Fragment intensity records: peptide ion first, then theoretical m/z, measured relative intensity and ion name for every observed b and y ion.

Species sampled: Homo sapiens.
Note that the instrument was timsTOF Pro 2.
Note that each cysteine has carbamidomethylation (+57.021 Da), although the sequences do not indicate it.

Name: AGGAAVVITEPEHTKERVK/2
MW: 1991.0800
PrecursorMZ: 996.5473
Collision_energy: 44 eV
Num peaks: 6
526.298 100 b7
531.325 44 y4
639.382 51 b8
897.526 15 y7
1123.622 32 y9
1252.664 49 y10

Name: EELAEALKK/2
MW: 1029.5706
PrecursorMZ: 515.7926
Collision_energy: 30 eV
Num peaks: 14
259.092 41 b2
275.208 16 y2
372.177 29 b3
388.292 29 y3
443.214 14 b4
459.329 45 y4
572.256 15 b5
588.372 48 y5
643.293 41 b6
659.409 100 y6
756.377 12 b7
772.493 64 y7
884.472 21 b8
901.535 18 y8

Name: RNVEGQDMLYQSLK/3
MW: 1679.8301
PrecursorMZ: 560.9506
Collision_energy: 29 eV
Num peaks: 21
271.151 49 b2
319.679 41 y5++
347.229 48 y3
370.220 62 b3
376.221 61 y6++
400.188 46 b7++
441.741 30 y7++
475.287 39 y4
499.255 53 y8++
499.262 40 b4
556.284 40 b5
563.284 40 y9++
638.351 100 y5
684.342 33 b6
751.435 44 y6
767.870 43 b13++
799.369 100 b7
882.475 45 y7
930.410 91 b8
997.502 22 y8
1043.494 27 b9

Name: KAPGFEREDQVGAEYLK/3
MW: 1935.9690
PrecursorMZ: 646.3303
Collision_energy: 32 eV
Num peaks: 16
200.139 34 b2
260.197 26 y2
552.303 20 y4
579.781 83 b10++
630.325 62 b6
654.333 43 y11++
680.361 69 y6
718.854 56 y12++
757.865 18 b14++
792.389 42 y13++
820.899 31 y14++
839.397 39 b15++
869.426 100 y15++
904.944 54 y16++
907.488 40 y8
1307.659 16 y11

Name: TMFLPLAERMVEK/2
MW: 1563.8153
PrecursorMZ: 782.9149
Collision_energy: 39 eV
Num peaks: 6
233.095 55 b2
276.155 100 y2
380.164 71 b3
493.248 45 b4
862.445 19 y7
1072.582 76 y9

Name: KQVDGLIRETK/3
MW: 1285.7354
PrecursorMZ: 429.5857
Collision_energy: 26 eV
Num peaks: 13
323.698 58 y5++
380.240 35 y6++
466.264 44 y8++
471.256 41 b4
515.798 81 y9++
528.278 52 b5
579.828 100 y10++
641.362 31 b6
646.388 28 y5
759.472 37 y6
816.494 18 y7
931.521 25 y8
1030.589 26 y9

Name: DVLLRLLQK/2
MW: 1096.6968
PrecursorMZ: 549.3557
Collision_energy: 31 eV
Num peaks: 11
215.103 52 b2
275.171 33 y2
388.255 58 y3
501.340 33 y4
597.372 41 b5
657.441 25 y5
710.456 72 b6
770.525 100 y6
823.540 72 b7
883.609 65 y7
951.599 83 b8

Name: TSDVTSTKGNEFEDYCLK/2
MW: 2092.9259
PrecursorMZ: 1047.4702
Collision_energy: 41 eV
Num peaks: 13
420.228 69 y3
583.291 100 y4
698.318 88 y5
820.405 51 b8
877.426 50 b9
974.429 82 y7
1120.512 55 b11
1217.514 56 y9
1274.536 51 y10
1396.623 87 b13
1402.631 9 y11
1511.650 29 b14
1590.710 46 y13

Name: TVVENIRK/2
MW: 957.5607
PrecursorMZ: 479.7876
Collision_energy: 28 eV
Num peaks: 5
416.298 16 y3
530.341 15 y4
659.383 35 y5
758.452 100 y6
857.520 15 y7

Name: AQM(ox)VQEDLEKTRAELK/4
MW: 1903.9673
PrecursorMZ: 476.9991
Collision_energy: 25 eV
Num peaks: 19
260.197 41 y2
347.138 32 b3
423.264 65 y7++
446.207 23 b4
487.785 71 y8++
544.327 60 y9++
574.265 70 b5
601.841 85 y10++
616.378 50 y5
666.362 75 y11++
717.425 24 y6
730.391 100 y12++
779.925 22 y13++
818.335 30 b7
845.520 5 y7
974.563 34 y8
1087.647 35 y9
1202.674 33 y10
1331.717 15 y11

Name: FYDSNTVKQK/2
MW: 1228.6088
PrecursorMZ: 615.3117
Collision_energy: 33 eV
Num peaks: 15
275.171 49 y2
311.139 38 b2
403.266 37 y3
426.166 70 b3
502.335 46 y4
513.198 28 b4
603.382 36 y5
717.425 50 y6
728.289 9 b6
804.457 31 y7
827.357 27 b7
919.484 100 y8
955.452 56 b8
1082.548 36 y9
1083.510 44 b9

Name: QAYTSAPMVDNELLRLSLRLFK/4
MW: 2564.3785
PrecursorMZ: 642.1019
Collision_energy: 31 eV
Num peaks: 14
363.166 61 b3
516.837 66 y8++
573.380 24 y9++
622.283 72 b6
629.922 100 y10++
694.443 64 y11++
751.464 41 y12++
808.978 69 y13++
850.376 50 b8
858.512 61 y14++
924.032 41 y15++
972.559 66 y16++
1051.593 66 y18++
1102.117 56 y19++

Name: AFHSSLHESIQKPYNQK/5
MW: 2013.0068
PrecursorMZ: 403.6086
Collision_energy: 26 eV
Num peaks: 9
356.172 81 b3
389.214 40 y3
389.216 100 y6++
498.730 58 b9++
552.278 98 y4
619.302 25 b11++
649.330 32 y5
777.425 78 y6
905.484 59 y7

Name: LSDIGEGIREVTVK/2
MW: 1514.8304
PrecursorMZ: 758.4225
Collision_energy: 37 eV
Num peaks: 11
316.150 59 b3
429.234 46 b4
615.298 100 b6
731.441 56 y6
901.547 64 y8
1030.589 31 y9
1087.611 67 y10
1169.616 40 b11
1270.664 48 b12
1369.732 59 b13
1402.754 44 y13